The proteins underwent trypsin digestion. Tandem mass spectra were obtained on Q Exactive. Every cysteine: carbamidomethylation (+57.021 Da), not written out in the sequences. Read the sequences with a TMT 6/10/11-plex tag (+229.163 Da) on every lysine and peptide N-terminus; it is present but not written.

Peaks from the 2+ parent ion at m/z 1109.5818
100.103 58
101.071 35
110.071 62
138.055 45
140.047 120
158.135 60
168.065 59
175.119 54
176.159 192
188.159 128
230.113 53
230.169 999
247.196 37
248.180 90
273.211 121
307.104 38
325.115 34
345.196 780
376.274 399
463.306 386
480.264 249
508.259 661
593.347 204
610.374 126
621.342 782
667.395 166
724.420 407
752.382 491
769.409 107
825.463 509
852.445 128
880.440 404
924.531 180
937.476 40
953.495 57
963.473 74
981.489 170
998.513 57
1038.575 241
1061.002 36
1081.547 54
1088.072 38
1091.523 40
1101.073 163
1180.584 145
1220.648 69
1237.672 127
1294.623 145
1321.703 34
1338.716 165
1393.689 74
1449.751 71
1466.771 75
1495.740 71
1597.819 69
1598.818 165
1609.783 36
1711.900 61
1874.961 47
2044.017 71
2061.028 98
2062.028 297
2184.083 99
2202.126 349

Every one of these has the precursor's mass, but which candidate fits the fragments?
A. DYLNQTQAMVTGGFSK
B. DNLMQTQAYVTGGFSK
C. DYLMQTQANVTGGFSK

C

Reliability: 99%
Annotated peaks: 376.274 is y1 +K; 463.306 is y2 +S; 610.374 is y3 +F; 667.395 is y4 +G; 724.420 is y5 +G; 825.463 is y6 +T; 924.531 is y7 +V; 1038.575 is y8 +N; 1237.672 is y10 +QA; 1338.716 is y11 +T; 1466.771 is y12 +Q; 1597.819 is y13 +M; 937.476 is y15^2 +YL; 345.196 is b1 +D; 508.259 is b2 +Y; 621.342 is b3 +L; 752.382 is b4 +M; 880.440 is b5 +Q; 981.489 is b6 +T; 1180.584 is b8 +QA; 1294.623 is b9 +N; 1393.689 is b10 +V; 1220.648 is y10-NH3; 1449.751 is y12-NH3; 963.473 is b6-H2O; 480.264 is a2; 593.347 is a3; 852.445 is a5; 953.495 is a6; 1101.073 is precursor-NH3^2; 230.113 is int. QT; 101.071 is imm. Q; 230.169 is tag ion